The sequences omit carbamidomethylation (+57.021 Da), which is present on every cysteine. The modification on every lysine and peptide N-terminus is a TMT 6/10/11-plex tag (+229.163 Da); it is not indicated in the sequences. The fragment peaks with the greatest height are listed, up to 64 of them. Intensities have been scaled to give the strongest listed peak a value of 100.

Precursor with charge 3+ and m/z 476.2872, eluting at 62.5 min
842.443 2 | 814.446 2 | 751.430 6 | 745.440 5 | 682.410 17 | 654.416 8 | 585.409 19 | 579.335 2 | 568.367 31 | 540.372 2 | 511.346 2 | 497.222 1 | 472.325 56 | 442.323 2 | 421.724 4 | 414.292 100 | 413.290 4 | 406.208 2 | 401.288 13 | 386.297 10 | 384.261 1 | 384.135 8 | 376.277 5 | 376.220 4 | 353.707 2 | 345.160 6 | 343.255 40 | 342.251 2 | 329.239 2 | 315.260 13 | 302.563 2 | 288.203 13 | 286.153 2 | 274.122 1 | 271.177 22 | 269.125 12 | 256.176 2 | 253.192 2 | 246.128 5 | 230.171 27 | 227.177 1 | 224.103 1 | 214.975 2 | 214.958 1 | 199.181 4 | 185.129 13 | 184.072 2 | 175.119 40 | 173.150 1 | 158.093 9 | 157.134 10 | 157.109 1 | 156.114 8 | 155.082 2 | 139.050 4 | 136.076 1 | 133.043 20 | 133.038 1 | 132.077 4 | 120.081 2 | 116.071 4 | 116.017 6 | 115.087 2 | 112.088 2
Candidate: LAPGNCLAILR (0.99)
Modified residues: only the fixed ones
Molecular formula: C60[13C]4H112N17[15N]O16S
Mass error: +4.8 ppm
Intensity explained: 85%
Backbone bonds with an ion: 10 of 10
Protein: Kelch-like protein 41 (Klhl41, A2AUC9)
Position in protein: 130-140
Precursor neutral mass: 1425.840 Da
Peaks accounted for:
- 175.119: y1
- 288.203: y2
- 401.288: y3
- 472.325: y4
- 585.409: y5
- 745.440: y6
- 343.255: b1
- 414.292: b2
- 511.346: b3
- 568.367: b4
- 682.410: b5
- 842.443: b6
- 157.109: y1-18
- 158.093: y1-17
- 271.177: y2-17
- 384.261: y3-17
- 315.260: a1
- 386.297: a2
- 540.372: a4
- 654.416: a5
- 814.446: a6
- 155.082: int(PG)
- 157.134: int(LA-28)
- 185.129: int(LA)
- 199.181: int(IL-28)
- 227.177: int(IL)
- 246.128: int(CL-28)
- 269.125: int(PGN)
- 274.122: int(CL)
- 345.160: int(CLA)
- 112.088: Imm-R-17
- 133.043: Imm-C(cam)
- 230.171: cleaved tag

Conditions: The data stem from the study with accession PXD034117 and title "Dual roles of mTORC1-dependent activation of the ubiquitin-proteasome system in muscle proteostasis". In terms of species, the sample is from Mus musculus. Digestion of the proteins employed trypsin. Data were collected on Q Exactive HF.